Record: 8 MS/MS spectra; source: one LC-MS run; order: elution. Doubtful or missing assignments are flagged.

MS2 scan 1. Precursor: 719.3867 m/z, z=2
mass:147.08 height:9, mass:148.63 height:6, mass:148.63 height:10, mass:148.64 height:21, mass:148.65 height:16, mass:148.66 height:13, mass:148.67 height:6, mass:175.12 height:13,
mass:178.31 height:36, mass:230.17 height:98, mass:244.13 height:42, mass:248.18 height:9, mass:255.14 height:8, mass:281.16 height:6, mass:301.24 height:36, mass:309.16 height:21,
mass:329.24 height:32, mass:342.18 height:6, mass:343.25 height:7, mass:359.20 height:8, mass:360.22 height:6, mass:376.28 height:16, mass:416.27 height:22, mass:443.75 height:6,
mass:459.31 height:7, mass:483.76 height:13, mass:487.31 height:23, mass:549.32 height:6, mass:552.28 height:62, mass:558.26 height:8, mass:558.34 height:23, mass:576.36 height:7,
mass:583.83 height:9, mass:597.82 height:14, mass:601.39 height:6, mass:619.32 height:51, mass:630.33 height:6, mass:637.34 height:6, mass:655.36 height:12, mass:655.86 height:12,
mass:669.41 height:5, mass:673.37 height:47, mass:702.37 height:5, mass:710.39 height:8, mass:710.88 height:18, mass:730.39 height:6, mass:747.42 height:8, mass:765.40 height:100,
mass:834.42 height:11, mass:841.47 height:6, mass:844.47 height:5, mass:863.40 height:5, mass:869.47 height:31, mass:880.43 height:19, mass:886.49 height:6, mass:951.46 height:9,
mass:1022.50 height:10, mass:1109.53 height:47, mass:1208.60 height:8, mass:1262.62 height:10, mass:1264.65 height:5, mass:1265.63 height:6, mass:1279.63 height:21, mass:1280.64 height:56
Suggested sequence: (tmt)-VSAAN(deam)GRPPNPQ
Posterior probability: 0.99
Error: +0.9 ppm | Share of listed intensity explained: 61% | Cleavages seen: 9 of 11 | Order taken from the database: P8-N10
Peak identities: y1 at 147.08; tag ion at 230.17; y2 at 244.13; a1 at 301.24; PPN internal at 309.16; b1 at 329.24; b2 at 416.27; b7++ at 443.75; a3 at 459.31; b8-NH3++ at 483.76; b3 at 487.31; y5 at 552.28; b4 at 558.34; b10++ at 597.82; b5-H2O at 655.36; b5 at 673.37; parent-NH3++ at 710.88; b6 at 730.39; y7 at 765.40; y8-NH3 at 863.40; b7-NH3 at 869.47; y8 at 880.43; b7 at 886.49; y9 at 951.46; y10 at 1022.50; y11 at 1109.53

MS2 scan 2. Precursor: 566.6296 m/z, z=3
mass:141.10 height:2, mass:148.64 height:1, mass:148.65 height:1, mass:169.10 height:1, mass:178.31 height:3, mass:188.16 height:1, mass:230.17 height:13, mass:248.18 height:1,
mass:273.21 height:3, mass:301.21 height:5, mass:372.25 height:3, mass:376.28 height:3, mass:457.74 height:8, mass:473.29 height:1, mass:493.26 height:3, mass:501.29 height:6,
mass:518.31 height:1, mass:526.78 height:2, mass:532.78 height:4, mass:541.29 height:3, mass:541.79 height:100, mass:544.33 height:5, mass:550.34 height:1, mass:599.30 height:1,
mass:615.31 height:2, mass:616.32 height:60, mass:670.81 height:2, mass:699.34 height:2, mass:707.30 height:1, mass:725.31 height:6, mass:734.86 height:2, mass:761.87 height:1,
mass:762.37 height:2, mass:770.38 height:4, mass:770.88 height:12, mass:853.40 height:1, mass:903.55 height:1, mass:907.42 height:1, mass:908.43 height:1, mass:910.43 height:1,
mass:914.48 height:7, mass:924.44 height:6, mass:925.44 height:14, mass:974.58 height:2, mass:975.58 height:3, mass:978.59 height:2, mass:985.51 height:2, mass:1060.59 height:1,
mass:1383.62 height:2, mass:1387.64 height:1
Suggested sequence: no reliable match

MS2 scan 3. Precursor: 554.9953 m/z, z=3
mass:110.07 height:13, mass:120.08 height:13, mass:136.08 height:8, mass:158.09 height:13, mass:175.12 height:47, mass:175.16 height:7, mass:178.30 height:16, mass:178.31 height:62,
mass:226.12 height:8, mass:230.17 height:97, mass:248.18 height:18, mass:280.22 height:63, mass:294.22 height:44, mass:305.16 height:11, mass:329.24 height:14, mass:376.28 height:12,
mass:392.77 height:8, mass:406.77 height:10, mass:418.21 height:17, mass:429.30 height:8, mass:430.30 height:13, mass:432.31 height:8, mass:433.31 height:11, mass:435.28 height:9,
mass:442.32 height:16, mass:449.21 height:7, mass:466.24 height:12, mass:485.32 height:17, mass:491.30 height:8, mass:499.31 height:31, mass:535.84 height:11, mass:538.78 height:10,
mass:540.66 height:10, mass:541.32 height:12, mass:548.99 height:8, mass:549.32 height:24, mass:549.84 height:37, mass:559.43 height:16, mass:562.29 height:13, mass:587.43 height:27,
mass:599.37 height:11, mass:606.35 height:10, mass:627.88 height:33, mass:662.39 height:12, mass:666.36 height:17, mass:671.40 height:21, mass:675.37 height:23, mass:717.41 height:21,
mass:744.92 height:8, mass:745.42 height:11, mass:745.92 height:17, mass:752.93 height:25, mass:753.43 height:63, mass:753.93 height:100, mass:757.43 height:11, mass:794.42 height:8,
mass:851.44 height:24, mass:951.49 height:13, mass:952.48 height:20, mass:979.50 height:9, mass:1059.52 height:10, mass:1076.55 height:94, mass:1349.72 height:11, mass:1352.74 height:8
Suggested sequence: (tmt)-K(tmt)PQGQTVGSFR
Posterior probability: 0.99
Error: +1.3 ppm | Share of listed intensity explained: 49% | Cleavages seen: 10 of 10 | Order taken from the database: none
Peak identities: F immonium at 120.08; y1-NH3 at 158.09; y1 at 175.12; PQ internal at 226.12; tag ion at 230.17; b1++ at 294.22; y2-NH3 at 305.16; b3++ at 406.77; b4++ at 435.28; y4-NH3 at 449.21; y4 at 466.24; b5++ at 499.31; y10++ at 538.78; b6-NH3++ at 541.32; parent-H2O+++ at 548.99; parent-NH3+++ at 549.32; b6++ at 549.84; a1 at 559.43; b1 at 587.43; b7++ at 599.37; b8++ at 627.88; b9-H2O++ at 662.39; y6 at 666.36; b9++ at 671.40; y7 at 794.42; y8 at 851.44; y9 at 979.50; y10-NH3 at 1059.52; y10 at 1076.55

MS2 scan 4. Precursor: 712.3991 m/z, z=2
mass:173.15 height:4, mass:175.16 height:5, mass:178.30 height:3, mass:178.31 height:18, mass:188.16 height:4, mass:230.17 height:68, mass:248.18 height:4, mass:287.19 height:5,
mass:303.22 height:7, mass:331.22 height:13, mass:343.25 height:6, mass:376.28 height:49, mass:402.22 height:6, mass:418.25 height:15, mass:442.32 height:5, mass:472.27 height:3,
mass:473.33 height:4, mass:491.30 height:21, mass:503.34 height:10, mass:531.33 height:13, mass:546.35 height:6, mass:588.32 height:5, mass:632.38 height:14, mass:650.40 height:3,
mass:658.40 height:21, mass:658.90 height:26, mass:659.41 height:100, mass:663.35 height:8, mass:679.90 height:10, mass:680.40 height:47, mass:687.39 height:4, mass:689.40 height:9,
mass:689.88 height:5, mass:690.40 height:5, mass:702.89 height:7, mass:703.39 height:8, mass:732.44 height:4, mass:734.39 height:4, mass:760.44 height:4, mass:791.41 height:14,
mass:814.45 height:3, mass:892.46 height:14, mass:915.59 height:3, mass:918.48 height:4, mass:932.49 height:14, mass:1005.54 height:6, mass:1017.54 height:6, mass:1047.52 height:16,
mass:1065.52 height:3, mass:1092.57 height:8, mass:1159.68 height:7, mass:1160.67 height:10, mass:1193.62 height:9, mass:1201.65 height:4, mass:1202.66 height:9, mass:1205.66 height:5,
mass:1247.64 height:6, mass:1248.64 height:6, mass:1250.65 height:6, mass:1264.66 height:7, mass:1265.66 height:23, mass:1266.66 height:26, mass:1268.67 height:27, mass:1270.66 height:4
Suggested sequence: (tmt)-TSLTGAGDDK(tmt) via the M+1 peak
Posterior probability: 0.99
Share of listed intensity explained: 42% | Cleavages seen: 8 of 9 | Order taken from the database: G7-D8
Peak identities: tag ion at 230.17; a1 at 303.22; b1 at 331.22; y1 at 376.28; b2 at 418.25; y2 at 491.30; a3 at 503.34; b3 at 531.33; y3-H2O at 588.32; b4 at 632.38; y4 at 663.35; b5 at 689.40; parent-H2O++ at 702.89; parent-H2O++ 13C at 703.39; a6 at 732.44; y5 at 734.39; b6 at 760.44; y6 at 791.41; y7 at 892.46; b8 at 932.49; y8 at 1005.54; b9 at 1047.52; y9 at 1092.57

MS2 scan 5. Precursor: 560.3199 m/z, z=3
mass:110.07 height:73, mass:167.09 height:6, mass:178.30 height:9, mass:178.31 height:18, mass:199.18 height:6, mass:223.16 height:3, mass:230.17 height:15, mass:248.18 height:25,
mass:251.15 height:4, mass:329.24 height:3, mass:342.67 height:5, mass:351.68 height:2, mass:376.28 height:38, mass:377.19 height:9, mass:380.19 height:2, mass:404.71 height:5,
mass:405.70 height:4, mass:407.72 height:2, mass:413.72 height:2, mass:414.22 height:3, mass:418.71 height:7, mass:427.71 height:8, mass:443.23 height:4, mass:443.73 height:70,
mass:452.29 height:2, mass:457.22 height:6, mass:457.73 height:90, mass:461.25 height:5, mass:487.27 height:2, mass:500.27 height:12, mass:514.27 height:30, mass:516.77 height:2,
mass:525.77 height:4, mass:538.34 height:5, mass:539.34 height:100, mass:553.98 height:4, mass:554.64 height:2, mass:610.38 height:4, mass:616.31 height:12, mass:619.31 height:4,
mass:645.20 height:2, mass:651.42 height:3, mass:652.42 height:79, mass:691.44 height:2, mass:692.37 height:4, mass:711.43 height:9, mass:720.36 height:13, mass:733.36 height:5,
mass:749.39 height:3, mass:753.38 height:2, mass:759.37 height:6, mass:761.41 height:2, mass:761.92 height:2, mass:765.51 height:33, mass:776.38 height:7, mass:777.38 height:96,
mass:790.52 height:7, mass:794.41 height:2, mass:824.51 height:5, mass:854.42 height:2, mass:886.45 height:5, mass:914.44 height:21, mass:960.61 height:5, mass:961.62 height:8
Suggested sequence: (tmt)-DAAEHTLTAYK(tmt) via the M+1 peak
Posterior probability: 0.90
Share of listed intensity explained: 32% | Cleavages seen: 8 of 10 | Order taken from the database: D1-A3
Peak identities: H immonium at 110.07; tag ion at 230.17; y1 at 376.28; b5++ at 377.19; b6-H2O++ at 418.71; b6++ at 427.71; b3 at 487.27; b8-H2O++ at 525.77; y2 at 539.34; parent-H2O+++ at 553.98; y3 at 610.38; b4 at 616.31; y4 at 711.43; b5 at 753.38; y5 at 824.51; b6 at 854.42

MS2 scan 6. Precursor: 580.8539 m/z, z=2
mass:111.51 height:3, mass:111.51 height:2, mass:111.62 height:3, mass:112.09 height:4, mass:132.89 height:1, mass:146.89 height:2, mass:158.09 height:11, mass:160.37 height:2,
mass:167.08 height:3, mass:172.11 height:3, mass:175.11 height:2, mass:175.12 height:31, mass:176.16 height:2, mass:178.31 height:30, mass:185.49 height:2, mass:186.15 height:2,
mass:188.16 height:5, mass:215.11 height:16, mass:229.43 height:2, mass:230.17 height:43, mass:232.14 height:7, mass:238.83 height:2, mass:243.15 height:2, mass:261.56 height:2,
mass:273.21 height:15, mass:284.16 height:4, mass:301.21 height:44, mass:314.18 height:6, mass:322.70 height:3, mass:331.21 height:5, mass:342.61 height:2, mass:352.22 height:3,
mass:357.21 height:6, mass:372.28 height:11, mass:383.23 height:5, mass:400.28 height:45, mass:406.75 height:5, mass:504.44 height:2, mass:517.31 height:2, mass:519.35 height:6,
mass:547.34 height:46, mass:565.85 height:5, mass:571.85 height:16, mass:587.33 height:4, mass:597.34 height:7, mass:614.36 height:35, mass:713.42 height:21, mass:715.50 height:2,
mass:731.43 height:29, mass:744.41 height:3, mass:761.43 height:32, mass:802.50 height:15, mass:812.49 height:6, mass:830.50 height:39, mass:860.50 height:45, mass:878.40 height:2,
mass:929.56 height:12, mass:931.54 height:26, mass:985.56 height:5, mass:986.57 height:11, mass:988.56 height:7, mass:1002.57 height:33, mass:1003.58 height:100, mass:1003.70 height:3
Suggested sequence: (tmt)-AVFPSVVGR
Posterior probability: 0.99
Error: +1.4 ppm | Share of listed intensity explained: 66% | Cleavages seen: 8 of 8 | Order taken from the database: none
Peak identities: R-NH3 immonium at 112.09; y1-NH3 at 158.09; y1 at 175.12; y2-NH3 at 215.11; tag ion at 230.17; y2 at 232.14; a1 at 273.21; PSV internal at 284.16; b1 at 301.21; y3-NH3 at 314.18; y3 at 331.21; a2 at 372.28; PSVV internal at 383.23; b2 at 400.28; y5 at 517.31; a3 at 519.35; b3 at 547.34; parent-H2O++ at 571.85; y6-NH3 at 597.34; y6 at 614.36; b5-H2O at 713.42; b5 at 731.43; y7-NH3 at 744.41; y7 at 761.43; a6 at 802.50; b6-H2O at 812.49; b6 at 830.50; y8 at 860.50; b7 at 929.56

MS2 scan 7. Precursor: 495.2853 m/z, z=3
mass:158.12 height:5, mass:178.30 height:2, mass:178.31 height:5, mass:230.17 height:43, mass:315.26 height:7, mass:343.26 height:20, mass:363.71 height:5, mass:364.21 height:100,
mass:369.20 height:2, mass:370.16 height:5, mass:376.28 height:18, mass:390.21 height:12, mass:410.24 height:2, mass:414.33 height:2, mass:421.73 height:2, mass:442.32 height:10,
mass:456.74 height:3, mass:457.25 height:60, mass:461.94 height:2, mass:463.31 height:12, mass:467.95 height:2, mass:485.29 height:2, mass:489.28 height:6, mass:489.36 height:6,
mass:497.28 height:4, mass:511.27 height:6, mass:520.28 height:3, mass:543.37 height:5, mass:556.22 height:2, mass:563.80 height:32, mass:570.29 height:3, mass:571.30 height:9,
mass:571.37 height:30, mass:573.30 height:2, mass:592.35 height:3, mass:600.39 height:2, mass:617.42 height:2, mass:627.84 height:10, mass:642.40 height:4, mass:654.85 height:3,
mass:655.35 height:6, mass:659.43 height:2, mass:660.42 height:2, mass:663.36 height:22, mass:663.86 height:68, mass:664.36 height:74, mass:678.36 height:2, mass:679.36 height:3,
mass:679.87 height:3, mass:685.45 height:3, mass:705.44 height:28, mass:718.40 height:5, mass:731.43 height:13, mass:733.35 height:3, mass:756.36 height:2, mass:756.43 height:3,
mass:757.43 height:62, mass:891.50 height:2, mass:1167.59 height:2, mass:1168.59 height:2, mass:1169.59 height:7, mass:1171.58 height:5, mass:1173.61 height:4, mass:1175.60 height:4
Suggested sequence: (tmt)-LVEADIESK(tmt) with a sodium ion in place of a proton (+21.982 Da); the site is not settled
Posterior probability: 0.90
Peak identities: tag ion at 230.17; a1 at 315.26; b1 at 343.26; y4++ at 364.21; y1 at 376.28; a2 at 414.33; y5++ at 421.73; b2 at 442.32; y6++ at 457.25; y2 at 463.31; parent-H2O+++ at 489.28; a3 at 543.37; y8++ at 571.30; b3 at 571.37; b4 at 642.40; b5 at 757.43

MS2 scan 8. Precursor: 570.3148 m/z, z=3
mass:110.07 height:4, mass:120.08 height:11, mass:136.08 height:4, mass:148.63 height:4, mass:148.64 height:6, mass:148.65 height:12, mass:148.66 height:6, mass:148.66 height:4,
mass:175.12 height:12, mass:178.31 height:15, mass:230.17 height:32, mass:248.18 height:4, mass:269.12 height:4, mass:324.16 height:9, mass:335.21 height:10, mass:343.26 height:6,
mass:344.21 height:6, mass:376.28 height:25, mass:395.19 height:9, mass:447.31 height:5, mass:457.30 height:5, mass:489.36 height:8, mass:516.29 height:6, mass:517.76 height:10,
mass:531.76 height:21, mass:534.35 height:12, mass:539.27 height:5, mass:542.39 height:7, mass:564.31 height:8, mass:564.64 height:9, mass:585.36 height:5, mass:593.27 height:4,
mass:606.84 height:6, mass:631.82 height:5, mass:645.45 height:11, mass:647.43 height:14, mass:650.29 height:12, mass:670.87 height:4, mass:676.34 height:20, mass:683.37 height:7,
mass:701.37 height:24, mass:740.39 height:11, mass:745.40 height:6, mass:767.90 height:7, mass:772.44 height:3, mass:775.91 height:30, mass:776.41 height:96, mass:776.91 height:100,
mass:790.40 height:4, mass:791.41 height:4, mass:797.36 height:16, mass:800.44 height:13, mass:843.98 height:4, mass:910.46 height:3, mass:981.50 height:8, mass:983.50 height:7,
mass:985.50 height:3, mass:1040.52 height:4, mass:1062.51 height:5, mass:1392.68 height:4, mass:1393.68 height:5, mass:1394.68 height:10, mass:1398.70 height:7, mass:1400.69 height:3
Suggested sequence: (tmt)-NLQYYEISAK(tmt) and a sodium ion in place of a proton (+21.982 Da), position not fixed by the fragments
Posterior probability: 0.40
Peak identities: Y immonium at 136.08; tag ion at 230.17; b1 at 344.21; y1 at 376.28; y2 at 447.31; b2 at 457.30; y3 at 534.35; parent-H2O+++ at 564.31; parent-NH3+++ at 564.64; b3 at 585.36; y4 at 647.43; y9++ at 683.37; b6 at 1062.51

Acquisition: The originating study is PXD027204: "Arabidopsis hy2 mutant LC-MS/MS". Species of origin: Arabidopsis thaliana. The study asks how the phytochromobilin synthase gene HY2 takes part in the salt stress response of Arabidopsis. Seedlings of wild type (Col-4) and the hy2 mutant were treated with 200 mM NaCl or water (mock) for 5 h. Proteins were compared by TMT6-labelled quantitative proteomics with peptide pre-fractionation. Sample details: strain: Col-4; material: seedlings; genotype: wild type; medium: half-strength Murashige and Skoog, 1% sucrose, agar; fraction: 5. The protease used was trypsin. Instrument used: Orbitrap Fusion Lumos. Fragmentation used: HCD.